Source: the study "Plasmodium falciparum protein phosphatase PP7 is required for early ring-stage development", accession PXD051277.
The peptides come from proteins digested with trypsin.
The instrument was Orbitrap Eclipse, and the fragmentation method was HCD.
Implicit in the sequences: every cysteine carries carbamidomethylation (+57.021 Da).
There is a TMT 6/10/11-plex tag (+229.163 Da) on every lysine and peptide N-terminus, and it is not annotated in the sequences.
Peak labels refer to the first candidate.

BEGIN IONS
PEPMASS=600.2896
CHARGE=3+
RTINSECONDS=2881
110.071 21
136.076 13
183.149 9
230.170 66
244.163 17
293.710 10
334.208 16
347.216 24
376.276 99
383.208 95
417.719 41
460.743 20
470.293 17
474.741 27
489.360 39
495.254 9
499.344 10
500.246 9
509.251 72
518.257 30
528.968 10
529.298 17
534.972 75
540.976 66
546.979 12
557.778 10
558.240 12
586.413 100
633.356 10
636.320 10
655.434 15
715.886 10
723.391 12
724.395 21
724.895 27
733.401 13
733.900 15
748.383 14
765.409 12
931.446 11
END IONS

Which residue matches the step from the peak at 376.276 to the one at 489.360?
The observed gap, 113.084, agrees with the residue mass of leucine or isoleucine (L/I), 113.084.

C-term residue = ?
That is lysine (K).

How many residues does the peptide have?
The peptide has 10 residues.

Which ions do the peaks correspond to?
376.276 [y1] | 489.360 [y2] | 586.413 [y3] | 293.710 [y3 2+] | 244.163 [b2 2+] | 765.409 [b4] | 383.208 [b4 2+] | 655.434 [y4-H3PO4] | 470.293 [b2-NH3] | 633.356 [b3-NH3] | 748.383 [b4-NH3] | 417.719 [b5-H3PO4 2+] | 474.741 [b6-H3PO4 2+] | 558.240 [b7-H3PO4 2+] | 136.076 [imm Y] | 230.170 [cleaved tag]

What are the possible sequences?
TRYDS(ph)NS(ph)PIK - 99%

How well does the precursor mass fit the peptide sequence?
The theoretical value, m/z 600.2896, yields a relative error of 0.0 ppm.

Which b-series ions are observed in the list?
b2 and b4.

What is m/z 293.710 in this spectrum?
The peak at m/z 293.710 belongs to y3 2+, i.e. the last 3 residues (PIK), charge 2+.